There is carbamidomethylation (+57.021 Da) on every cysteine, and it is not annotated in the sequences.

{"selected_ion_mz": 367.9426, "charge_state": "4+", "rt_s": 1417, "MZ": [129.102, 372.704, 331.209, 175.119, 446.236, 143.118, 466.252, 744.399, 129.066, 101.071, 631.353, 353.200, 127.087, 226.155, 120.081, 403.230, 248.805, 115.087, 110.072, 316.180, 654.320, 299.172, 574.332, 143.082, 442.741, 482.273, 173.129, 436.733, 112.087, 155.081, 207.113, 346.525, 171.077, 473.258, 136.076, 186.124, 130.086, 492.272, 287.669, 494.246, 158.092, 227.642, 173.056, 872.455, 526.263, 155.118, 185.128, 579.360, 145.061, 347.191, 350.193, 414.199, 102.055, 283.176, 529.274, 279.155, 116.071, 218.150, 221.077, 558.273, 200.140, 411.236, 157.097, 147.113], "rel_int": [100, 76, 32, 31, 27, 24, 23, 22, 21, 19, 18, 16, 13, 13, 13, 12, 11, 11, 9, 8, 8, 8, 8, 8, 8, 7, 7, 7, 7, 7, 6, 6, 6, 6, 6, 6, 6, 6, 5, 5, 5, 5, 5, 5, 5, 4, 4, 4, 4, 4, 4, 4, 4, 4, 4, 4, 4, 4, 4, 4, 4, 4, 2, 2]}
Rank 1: AGPKGADGSPGKDGVR
Conf.: near certain
Intensity explained: 32%; Bonds covered: 11 of 15; Source protein: Collagen alpha-1(I) chain (COL1A1, P02452); Species: Homo sapiens; Neutral mass: 1467.741 Da; Stretches of unproven order: A1-G2, P3-K4, S9-P10, G14-V15
Assigned peaks:
- 101.071: a2
- 112.087: imm(R-NH3)
- 129.066: b2
- 158.092: y1-NH3
- 175.119: y1
- 279.155: y5-NH3++
- 283.176: int. GPK
- 287.669: y5++
- 316.180: y6++
- 331.209: y3
- 411.236: b5
- 436.733: y9++
- 446.236: y4
- 482.273: b6
- 494.246: y10++
- 526.263: int. PKGADG
- 558.273: y12++
- 574.332: y5
- 631.353: y6
- 654.320: b8
- 872.455: y9

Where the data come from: Sampled organism(s): Homo sapiens. The sample: method: Q Exactive, nanoUPLC C18, data-dependent MS/MS; material: archaeological dental calculus; extract: FASP tryptic peptides. Fragmentation type: HCD.